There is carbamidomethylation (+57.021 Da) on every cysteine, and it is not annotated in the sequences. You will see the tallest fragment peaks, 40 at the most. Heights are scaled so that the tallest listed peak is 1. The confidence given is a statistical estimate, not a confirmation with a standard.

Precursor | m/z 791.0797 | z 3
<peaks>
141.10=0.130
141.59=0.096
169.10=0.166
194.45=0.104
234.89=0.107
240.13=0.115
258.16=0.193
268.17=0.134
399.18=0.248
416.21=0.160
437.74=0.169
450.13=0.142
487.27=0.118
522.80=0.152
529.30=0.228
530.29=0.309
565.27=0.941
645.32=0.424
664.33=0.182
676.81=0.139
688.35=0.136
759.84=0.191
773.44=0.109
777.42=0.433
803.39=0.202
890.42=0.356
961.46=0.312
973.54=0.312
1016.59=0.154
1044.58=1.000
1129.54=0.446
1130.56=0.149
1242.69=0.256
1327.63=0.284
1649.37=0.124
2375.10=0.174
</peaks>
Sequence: TRPPPVEPVAPTPAASN(+0.98)GTPASQK (fairly confident)
Precursor error: -0.3 ppm; Explained intensity: 73%; Protein: DIOX_N domain-containing protein (lin-40, O61907); Species: Caenorhabditis elegans; Order taken from the database: T1-R2, P3-E7, P11-T12, P13-A14, G18-T19, P20-K24
Assigned peaks: 530.29 (y5+); 688.35 (y7+ +GT); 803.39 (y8+ +N(+0.98)); 890.42 (y9+ +S); 961.46 (y10+ +A); 1129.54 (y12+ +PA); 565.27 (y12++); 1327.63 (y14+ +PT); 664.33 (y14++); 258.16 (b2+ +TR); 777.42 (b7+); 437.74 (b8++ +P); 973.54 (b9+ +V); 487.27 (b9++); 1044.58 (b10+ +A); 522.80 (b10++); 1242.69 (b12+ +PT); 416.21 (y4-NH3+); 141.10 (AP-CO internal); 169.10 (AP internal); 240.13 (PAA internal); 268.17 (PVA internal)

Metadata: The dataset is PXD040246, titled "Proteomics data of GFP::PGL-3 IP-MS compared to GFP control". Taxonomy: Caenorhabditis elegans. Experimental condition: material: embryos; treatment: heat stress (26 °C); extract: GFP-Trap immunoprecipitation. Enzyme used for proteolysis: trypsin. Instrument: Orbitrap Exploris 480, HCD.